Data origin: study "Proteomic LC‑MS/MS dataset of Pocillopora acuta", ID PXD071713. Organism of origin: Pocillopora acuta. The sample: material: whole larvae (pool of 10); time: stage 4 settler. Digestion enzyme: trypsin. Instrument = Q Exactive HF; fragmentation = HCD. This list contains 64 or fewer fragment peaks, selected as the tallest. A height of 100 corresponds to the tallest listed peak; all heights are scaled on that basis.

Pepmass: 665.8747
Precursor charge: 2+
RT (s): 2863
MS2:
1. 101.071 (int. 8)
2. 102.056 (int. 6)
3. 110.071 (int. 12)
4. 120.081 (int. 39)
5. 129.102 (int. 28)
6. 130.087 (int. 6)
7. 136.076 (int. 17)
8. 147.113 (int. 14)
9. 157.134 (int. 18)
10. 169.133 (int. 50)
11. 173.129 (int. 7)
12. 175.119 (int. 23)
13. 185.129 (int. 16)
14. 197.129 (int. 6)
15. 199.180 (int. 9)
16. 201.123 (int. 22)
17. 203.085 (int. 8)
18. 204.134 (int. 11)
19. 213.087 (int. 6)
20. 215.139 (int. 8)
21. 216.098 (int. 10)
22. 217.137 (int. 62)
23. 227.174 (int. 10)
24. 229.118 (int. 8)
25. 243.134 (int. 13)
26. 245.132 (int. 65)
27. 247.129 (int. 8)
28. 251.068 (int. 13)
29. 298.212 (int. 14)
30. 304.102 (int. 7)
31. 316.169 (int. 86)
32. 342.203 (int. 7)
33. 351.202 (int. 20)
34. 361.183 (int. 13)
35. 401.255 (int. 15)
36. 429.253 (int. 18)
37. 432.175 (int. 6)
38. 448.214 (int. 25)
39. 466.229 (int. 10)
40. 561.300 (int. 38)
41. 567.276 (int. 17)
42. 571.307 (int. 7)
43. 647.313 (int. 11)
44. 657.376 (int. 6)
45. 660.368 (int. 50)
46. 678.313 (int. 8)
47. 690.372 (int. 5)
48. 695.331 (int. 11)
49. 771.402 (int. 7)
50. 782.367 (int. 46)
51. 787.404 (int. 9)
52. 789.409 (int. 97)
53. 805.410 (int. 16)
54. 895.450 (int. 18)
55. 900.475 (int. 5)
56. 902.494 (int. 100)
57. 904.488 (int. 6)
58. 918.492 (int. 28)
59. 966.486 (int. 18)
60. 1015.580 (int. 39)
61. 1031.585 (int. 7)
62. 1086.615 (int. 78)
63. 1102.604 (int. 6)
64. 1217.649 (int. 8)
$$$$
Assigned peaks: 175.12 -> y1, 361.18 -> y3, 448.21 -> y4, 561.30 -> y5, 660.37 -> y6, 789.41 -> y7, 902.49 -> y8, 1015.58 -> y9, 1086.62 -> y10, 1217.65 -> y11, 245.13 -> b2, 316.17 -> b3, 429.25 -> b4, 771.40 -> y7-H2O, 217.14 -> a2, 401.26 -> a4, 157.13 -> internal-AL-CO, 173.13 -> internal-IS-CO, 185.13 -> internal-AL, 199.18 -> internal-LL-CO, 201.12 -> internal-IS, 203.09 -> internal-MA, 215.14 -> internal-LE-CO, 227.17 -> internal-LL, 229.12 -> internal-EV, 243.13 -> internal-LE, 298.21 -> internal-ALL, 342.20 -> internal-LEV, 102.06 -> imm E
Matches:
1. LMALLEVISGER - very strong
PTMs: none
Calculated mass: 1329.7326 Da
Mass error: +1.7 ppm
Bond coverage: 10 of 11
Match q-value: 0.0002
Residues the ladder does not order: G10-E11